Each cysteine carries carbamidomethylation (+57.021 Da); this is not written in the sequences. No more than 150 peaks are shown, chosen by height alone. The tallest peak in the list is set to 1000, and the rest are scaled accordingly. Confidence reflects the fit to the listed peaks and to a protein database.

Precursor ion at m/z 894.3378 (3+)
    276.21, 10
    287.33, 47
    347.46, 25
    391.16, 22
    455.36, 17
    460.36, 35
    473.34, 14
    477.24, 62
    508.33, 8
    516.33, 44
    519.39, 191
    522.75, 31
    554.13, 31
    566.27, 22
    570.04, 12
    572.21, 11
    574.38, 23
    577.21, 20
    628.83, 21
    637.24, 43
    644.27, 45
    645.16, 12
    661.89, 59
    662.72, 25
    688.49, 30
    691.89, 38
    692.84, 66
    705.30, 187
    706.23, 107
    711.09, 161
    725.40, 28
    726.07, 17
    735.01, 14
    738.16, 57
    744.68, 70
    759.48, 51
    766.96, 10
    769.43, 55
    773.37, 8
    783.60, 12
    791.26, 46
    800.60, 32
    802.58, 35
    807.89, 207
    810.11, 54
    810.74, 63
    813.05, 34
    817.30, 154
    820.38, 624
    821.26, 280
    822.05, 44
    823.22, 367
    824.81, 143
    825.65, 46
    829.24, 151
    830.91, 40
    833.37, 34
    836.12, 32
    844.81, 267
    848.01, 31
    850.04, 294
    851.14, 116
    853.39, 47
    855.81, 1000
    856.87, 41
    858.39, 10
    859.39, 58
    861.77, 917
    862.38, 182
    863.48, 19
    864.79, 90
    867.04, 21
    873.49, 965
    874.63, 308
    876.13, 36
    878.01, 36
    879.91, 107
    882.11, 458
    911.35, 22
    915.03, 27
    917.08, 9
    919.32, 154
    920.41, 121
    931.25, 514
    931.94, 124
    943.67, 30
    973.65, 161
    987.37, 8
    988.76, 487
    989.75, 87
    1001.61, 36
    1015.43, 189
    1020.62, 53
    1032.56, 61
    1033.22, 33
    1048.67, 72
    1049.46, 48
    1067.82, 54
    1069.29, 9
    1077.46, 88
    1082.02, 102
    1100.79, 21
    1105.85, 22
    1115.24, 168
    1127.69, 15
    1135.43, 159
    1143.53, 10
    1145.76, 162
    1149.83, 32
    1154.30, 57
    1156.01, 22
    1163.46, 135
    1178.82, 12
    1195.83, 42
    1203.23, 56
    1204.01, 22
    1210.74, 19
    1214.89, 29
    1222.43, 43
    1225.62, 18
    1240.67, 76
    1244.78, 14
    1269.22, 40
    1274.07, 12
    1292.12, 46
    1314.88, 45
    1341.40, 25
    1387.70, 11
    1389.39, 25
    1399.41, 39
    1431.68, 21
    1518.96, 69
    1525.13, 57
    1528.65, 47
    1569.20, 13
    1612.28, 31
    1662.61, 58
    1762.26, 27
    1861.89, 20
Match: KVHPFEDS[Phospho]DSS[Phospho]EDEVDWQDTR
Confidence: low, 55%
Other possibilities: KVHPFEDS[Phospho]DS[Phospho]SEDEVDWQDTR (very low, 25%); KVHPFEDSDS[Phospho]S[Phospho]EDEVDWQDTR (very low, 20%)
The doubt is over which residue is modified.
Source protein: Serine/threonine-protein kinase RIO3 (Riok3, Q9DBU3)
Fragment assignments (first sequence): 391.16 = y3+, 519.39 = b9-H3PO4++ or y4+, 705.30 = y5+, 706.23 = y5+ 13C, 711.09 = b12-H3PO4++, 817.30 = b13++, 820.38 = y6+, 821.26 = y6+ 13C, 853.39 = b7+, 861.77 = parent-H3PO4+++, 882.11 = b14++, 915.03 = y14++, 919.32 = y7+, 931.25 = b15++, 988.76 = b16++, 1082.02 = b17++, 1135.43 = b9+, 1145.76 = b18++, 1163.46 = y9+, 1222.43 = b10+, 1389.39 = b11+

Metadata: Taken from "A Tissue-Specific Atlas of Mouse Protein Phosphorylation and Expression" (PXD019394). Source species: Mus musculus. The digestion used trypsin. For these measurements the instrument was LTQ Orbitrap and fragmentation was done by CID. MS2 resolution: low (0.5 m/z tolerance).